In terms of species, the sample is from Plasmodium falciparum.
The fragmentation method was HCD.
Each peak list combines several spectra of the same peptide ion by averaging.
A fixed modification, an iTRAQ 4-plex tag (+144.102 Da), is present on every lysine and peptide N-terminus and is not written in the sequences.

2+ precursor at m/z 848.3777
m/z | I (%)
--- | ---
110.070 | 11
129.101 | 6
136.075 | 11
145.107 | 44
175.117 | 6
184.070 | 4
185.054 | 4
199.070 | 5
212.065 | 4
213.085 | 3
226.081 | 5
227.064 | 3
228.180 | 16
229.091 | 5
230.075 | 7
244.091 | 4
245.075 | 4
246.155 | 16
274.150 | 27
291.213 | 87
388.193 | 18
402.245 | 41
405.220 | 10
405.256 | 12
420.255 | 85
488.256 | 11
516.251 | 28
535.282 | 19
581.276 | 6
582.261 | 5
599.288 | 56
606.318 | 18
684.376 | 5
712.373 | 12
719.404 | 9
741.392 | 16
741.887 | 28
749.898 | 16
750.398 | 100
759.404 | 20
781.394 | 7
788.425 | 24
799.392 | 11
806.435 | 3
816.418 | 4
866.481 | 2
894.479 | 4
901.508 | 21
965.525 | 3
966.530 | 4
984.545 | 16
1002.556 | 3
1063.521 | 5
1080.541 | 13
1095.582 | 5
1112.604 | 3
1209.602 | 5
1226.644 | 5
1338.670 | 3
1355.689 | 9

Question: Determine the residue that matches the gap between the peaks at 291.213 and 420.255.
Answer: The spacing comes out at 129.042. That corresponds to glutamate (E), residue mass 129.043.

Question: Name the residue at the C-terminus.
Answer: Lysine, symbol K.

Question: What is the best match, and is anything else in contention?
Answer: ENQT[+79.9663]IS[+79.9663]LADEK (prob. 0.99)

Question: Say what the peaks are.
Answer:
tag ion 145.107
internal-DE-18 227.064
internal-DE 245.075
a1 246.155
b1 274.150
y1 291.213
b2 388.193
y2-18 402.245
y2 420.255
a3 488.256
b3 516.251
y3 535.282
b4-98 599.288
y4 606.318
b5-98 712.373
y5 719.404
y6-98 788.425
prec-98^2+ 799.392
y7-98 901.508

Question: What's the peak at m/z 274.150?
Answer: The peak at m/z 274.150 is the ion b1, which here means the first residue (E), charge 1+.

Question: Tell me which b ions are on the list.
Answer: b1, b2 and b3.

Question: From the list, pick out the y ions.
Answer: y1, y2, y3, y4 and y5.